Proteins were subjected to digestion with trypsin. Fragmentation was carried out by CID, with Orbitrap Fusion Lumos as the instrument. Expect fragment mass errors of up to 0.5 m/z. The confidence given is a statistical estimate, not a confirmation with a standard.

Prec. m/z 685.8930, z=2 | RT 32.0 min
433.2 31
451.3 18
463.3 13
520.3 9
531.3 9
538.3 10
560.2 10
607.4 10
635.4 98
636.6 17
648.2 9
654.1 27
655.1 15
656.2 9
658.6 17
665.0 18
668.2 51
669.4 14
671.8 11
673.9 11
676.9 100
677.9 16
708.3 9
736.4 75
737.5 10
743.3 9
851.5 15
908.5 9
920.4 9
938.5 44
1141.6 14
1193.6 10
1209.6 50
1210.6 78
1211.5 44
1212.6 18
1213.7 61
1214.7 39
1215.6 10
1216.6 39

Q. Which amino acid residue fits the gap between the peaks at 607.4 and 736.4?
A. The distance between the peaks is 129.0, which fits the residue mass of glutamate (E), 129.0.

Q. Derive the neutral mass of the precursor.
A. The m/z less the proton mass (1.00728), all multiplied by 2, is 1369.771 Da.

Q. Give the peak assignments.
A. 433.2 [b(1)], 451.3 [y(1)], 520.3 [b(2)], 538.3 [y(2)], 607.4 [b(3)], 635.4 [y(3)], 676.9 [p-H2O^2+], 736.4 [b(4)], 737.5 [b(4) iso1], 851.5 [y(5)], 920.4 [b(6)], 938.5 [y(6)]

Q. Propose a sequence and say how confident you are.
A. [+304.2071]-QSSEPSK[+304.2071] (prob. 98%)

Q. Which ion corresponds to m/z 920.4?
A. For m/z 920.4, the assignment is b(6): the first 6 residues (QSSEPS), charge 1+.

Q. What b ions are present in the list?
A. b1, b2, b3, b4 and b6.

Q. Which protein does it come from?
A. GRB2-associated-binding protein 2 (GAB2, Q9UQC2), residues 666 to 672.

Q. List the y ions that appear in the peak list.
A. y1, y2, y3, y5 and y6.